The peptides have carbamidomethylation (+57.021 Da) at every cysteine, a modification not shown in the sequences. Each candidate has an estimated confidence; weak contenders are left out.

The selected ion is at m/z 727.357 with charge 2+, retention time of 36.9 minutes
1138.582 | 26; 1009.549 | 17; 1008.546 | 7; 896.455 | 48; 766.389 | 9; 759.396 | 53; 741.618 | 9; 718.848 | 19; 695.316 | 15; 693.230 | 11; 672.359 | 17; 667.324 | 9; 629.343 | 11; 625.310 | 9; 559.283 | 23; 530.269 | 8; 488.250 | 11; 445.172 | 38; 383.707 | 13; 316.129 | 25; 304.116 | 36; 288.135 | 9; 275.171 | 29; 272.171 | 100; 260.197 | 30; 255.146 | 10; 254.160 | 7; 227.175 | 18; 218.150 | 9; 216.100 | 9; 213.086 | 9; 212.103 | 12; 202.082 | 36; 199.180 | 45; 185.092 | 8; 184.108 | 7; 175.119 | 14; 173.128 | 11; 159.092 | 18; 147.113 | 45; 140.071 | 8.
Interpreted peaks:
ion	m/z
y1 +R	175.119
y2 +P	272.171
y4 +SE	488.250
y5 +A	559.283
y6 +L	672.359
y7 +S	759.396
y8 +H	896.455
y9 +L	1009.549
y10 +E	1138.582
b2 +WE	316.129
b3 +E	445.172
b5 +LH	695.316
y2-H2O	254.160
y2-NH3	255.146
y11-H2O++	625.310
a2	288.135
a5	667.324
prec-NH3++	718.848
imm. W	159.092
Sequences that fit:
  WEELHSLASEPR (99%)
Modified residues: none | Monoisotopic mass: 1452.6997 Da | Matched intensity: 55% | Backbone bonds with an ion: 9 of 11 | From protein: von Willebrand factor A domain-containing protein 2 (VWA2, A0AAA9SUQ2) | Residues: 190-201

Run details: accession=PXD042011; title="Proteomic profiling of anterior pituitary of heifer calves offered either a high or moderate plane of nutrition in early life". The sample was sourced from Bos taurus. Recorded for this sample: material: anterior pituitary; time: 21 weeks of age. Enzyme used for proteolysis: trypsin. Recorded with HCD fragmentation (instrument: Q Exactive HF).